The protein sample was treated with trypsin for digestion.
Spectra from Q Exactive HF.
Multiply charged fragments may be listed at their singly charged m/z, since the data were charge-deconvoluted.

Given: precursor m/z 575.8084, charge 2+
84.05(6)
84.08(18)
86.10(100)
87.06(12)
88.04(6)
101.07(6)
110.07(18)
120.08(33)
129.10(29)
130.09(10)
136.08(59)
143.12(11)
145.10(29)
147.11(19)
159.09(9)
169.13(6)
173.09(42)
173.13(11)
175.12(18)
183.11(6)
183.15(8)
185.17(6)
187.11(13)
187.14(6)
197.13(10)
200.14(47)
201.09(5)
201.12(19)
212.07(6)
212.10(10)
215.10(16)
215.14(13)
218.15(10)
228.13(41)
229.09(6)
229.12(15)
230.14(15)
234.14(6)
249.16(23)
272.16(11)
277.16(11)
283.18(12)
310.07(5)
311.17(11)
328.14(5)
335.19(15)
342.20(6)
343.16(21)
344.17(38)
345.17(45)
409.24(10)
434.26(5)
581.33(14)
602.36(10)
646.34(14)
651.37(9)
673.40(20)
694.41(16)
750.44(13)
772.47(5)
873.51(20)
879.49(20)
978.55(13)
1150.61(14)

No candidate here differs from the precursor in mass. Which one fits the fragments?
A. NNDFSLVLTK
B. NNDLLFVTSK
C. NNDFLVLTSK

Choice B, NNDLLFVTSK. The b and y ions that match come to 2 for A, 7 for B and 4 for C.

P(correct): 99%
Interpreted peaks:
147.11,y1
234.14,y2
335.19,y3
434.26,y4
581.33,y5
694.41,y6
229.09,b2
129.10,y1-H2O
130.09,y1-NH3
212.07,b2-NH3
87.06,a1
1150.61,precursor
342.20,internal-DLL
343.16,internal-NDL
84.08,K-NH3 immonium
86.10,L/I immonium
88.04,D immonium
120.08,F immonium